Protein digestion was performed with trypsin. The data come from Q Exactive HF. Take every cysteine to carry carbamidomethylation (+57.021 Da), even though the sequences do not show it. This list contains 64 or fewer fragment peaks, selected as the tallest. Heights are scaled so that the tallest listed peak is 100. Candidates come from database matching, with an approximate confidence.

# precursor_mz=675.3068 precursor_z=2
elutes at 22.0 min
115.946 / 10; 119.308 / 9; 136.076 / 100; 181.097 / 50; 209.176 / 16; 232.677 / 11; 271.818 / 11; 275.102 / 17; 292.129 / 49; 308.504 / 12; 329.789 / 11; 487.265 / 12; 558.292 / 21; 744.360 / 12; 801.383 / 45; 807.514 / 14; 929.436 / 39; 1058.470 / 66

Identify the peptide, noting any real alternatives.
YQEQGGEASPQR, 0.99

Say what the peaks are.
136.076: Imm-Y; 275.102: b2-NH3; 292.129: b2; 487.265: y4; 558.292: y5; 744.360: y7; 801.383: y8; 929.436: y9; 1058.470: y10

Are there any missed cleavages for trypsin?
It has none.

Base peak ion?
The peak at m/z 136.076 comes from Imm-Y, that is, the immonium ion of tyrosine.

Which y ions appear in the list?
y4, y5, y7, y8, y9 and y10.